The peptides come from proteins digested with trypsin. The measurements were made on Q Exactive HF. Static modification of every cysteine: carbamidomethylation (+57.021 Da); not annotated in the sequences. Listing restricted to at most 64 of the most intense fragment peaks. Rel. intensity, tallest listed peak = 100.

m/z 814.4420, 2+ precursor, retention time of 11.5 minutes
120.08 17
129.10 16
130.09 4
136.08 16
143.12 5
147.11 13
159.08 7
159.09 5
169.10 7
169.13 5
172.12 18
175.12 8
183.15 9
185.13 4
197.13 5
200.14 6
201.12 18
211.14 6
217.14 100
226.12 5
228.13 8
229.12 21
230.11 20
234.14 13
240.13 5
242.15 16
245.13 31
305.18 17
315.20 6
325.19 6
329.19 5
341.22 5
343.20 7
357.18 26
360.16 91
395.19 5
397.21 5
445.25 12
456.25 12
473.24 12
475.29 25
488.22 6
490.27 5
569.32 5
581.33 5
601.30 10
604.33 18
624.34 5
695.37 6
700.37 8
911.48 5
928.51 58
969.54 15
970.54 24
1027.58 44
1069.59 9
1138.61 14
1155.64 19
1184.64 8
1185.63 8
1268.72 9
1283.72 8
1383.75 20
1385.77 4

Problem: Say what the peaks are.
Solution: 147.11 is y(1)+; 234.14 is y(2)+; 305.18 is y(3)+; 475.29 is y(5)+; 604.33 is y(6)+; 928.51 is y(9)+; 1027.58 is y(10)+; 1155.64 is y(11)+; 1268.72 is y(12)+; 1383.75 is y(13)+; 245.13 is b(2)+; 360.16 is b(3)+; 473.24 is b(4)+; 601.30 is b(5)+; 700.37 is b(6)+; 129.10 is y(1)-H2O+; 130.09 is y(1)-NH3+; 456.25 is y(9)-NH3++; 1138.61 is y(11)-NH3+; 217.14 is a(2)+; 445.25 is a(4)+; 159.08 is int AS; 183.15 is int PI-CO; 185.13 is int LA; 200.14 is int QV-CO; 201.12 is int ID-CO; 211.14 is int PI; 228.13 is int QV; 229.12 is int ID; 242.15 is int LQ; 325.19 is int NPI; 341.22 is int LQV; 357.18 is int DLQ; 397.21 is int PIEG; 581.33 is int PIEGLA

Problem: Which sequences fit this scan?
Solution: MIDLQVNPIEGLASK - 99%

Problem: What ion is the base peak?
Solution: mz=217.14; ion=a(2)+; description=the first 2 residues (MI), charge 1+, minus CO